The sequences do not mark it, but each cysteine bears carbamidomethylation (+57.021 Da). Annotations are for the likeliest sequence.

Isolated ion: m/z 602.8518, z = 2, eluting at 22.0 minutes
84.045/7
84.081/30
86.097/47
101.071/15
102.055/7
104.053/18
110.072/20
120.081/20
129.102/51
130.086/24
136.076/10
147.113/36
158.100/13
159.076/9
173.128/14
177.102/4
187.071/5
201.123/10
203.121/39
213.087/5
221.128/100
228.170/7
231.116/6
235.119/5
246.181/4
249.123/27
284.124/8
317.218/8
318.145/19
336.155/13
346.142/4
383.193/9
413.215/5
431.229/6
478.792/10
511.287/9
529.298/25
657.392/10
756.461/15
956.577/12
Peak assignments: 147.113 y1; 246.181 y2; 317.218 y3; 529.298 y5; 657.392 y6; 756.461 y7; 956.577 y9; 478.792 y9^2; 249.123 b2; 336.155 b3; 129.102 y1-18; 130.086 y1-17; 228.170 y2-18; 511.287 y5-18; 231.116 b2-18; 318.145 b3-18; 431.229 b4-18; 221.128 a2; 159.076 internal DA-28; 173.128 internal SI-28; 187.071 internal DA; 201.123 internal SI; 213.087 internal PD; 284.124 internal PDA; 383.193 internal PDAV; 84.081 immonium K-17; 86.097 immonium L/I; 120.081 immonium F
Best candidate: TFSIVKPDAVK - almost certain
Modifications: none
Elemental formula: C56H93N13O16
Calculated monoisotopic mass: 1203.6863 Da
Matched intensity: 78%
Backbone bonds with an ion: 8 of 10
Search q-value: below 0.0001
From protein: Nucleoside diphosphate kinase (ndk, B6EGY3)
Protein positions: 6-16
Species: Aliivibrio salmonicida
Order not fixed by the main ion series: T1-F2, P7-D8

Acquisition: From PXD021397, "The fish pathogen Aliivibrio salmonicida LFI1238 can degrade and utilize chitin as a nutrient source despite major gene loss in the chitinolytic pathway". The biological source of the sample is Aliivibrio salmonicida LFI1238. Sample details: strain: LFI1238; medium: minimal medium with 1% beta-chitin as sole carbon source; time: mid-exponential phase. Peptides were produced with trypsin as the protease. Acquisition details: instrument Q Exactive, fragmentation HCD.